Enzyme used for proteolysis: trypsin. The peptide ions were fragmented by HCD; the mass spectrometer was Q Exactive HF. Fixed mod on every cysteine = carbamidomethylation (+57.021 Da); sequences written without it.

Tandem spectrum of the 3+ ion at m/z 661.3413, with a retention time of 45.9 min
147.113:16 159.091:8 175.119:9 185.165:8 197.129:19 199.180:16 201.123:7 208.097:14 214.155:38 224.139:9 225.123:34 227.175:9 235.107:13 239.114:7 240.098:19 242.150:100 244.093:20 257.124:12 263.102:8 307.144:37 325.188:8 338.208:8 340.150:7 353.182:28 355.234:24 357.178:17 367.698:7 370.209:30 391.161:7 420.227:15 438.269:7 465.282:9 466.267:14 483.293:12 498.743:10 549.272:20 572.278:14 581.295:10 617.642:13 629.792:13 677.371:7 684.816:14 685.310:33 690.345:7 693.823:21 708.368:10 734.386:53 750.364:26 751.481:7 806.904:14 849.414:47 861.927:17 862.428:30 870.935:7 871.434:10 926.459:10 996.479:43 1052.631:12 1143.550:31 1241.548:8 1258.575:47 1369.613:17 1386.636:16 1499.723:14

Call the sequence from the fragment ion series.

For the precursor at m/z 661.3413 in charge state 3+, the neutral mass is 1981.002 Da.

Start at 19.018 (water plus a proton) and follow the y series from the C-terminus:
y1 147.113: +128.095 = K
y2 307.144: +160.031 = C(+57.02)
y3 420.227: +113.083 = L/I
y4 549.272: +129.045 = E
y5 677.371: +128.099 = K
y6 734.386: +57.015 = G
y7 849.414: +115.028 = tentatively D
y8 996.479: +147.065 = F
y9 1143.550: +147.071 = F
y10 1258.575: +115.025 = D
y11 1386.636: +128.061 = Q
y12 1499.723: +113.087 = L/I
The gap from the last y ion to the whole peptide (MH+) is 482.29, which corresponds to a gap that this step does not resolve

b series read N-terminus first; origin at a proton (1.007):
b2 242.150: +241.143 = perhaps L/I + Q (order unknown)
b3 370.209: +128.059 = Q
b4 483.293: +113.084 = L/I

So far the sequence reads [241.143 Da]QLLQDFF[115.028 Da]GKELCK, with masses in place of the unread parts. L = Leu or Ile.

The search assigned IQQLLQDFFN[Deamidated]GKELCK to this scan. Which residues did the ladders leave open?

IQ weighs 241.143, for the gap of 241.143.
N[Deamidated] weighs 115.027, for the gap of 115.028.
Peptide mass: 1980.998 Da (calculated).

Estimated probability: 0.99
Fragment ions:
ion	m/z
y1 +K	147.113
y2 +C	307.144
y3 +L	420.227
y4 +E	549.272
y5 +K	677.371
y6 +G	734.386
y6 2+	367.698
y7 +N[Deamidated]	849.414
y8 +F	996.479
y8 2+	498.743
y9 +F	1143.550
y9 2+	572.278
y10 +D	1258.575
y10 2+	629.792
y11 +Q	1386.636
y11 2+	693.823
y12 +L	1499.723
y12 2+	750.364
y13 2+ +L	806.904
y14 2+ +Q	870.935
b2 +IQ	242.150
b3 +Q	370.209
b4 +L	483.293
y10-NH3	1241.548
y11-NH3	1369.613
y11-H2O 2+	684.816
y11-NH3 2+	685.310
y14-H2O 2+	861.927
y14-NH3 2+	862.428
y15-NH3 2+	926.459
b2-H2O	224.139
b2-NH3	225.123
b3-NH3	353.182
b4-H2O	465.282
b4-NH3	466.267
b12-H2O 2+	708.368
a2	214.155
LL-CO internal	199.180
LL internal	227.175
DF-CO internal	235.107
QD internal	244.093
QQ internal	257.124
DF internal	263.102
QLL internal	355.234
LQD internal	357.178
QDF internal	391.161
y14 2+ iso1	871.434